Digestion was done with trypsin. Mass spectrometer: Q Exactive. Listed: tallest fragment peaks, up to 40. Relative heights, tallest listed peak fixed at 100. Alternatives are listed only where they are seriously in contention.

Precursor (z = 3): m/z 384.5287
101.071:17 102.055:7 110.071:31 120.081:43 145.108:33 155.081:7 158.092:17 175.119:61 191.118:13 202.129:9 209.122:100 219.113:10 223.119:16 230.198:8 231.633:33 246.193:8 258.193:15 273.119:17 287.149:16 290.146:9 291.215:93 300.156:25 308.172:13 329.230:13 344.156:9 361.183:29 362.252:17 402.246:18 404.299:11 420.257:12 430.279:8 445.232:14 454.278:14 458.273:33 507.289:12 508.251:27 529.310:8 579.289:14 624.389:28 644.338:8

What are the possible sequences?
* [+144.1021]-YHQAFADR: 99%

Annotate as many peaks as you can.
175.119 y1, 290.146 y2, 361.183 y3, 508.251 y4, 579.289 y5, 308.172 b1, 445.232 b2, 223.119 b2^2+, 287.149 b3^2+, 158.092 y1-NH3, 273.119 y2-NH3, 344.156 y3-NH3, 101.071 imm(Q), 110.071 imm(H), 120.081 imm(F), 145.108 tag ion

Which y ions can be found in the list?
y1, y2, y3, y4 and y5.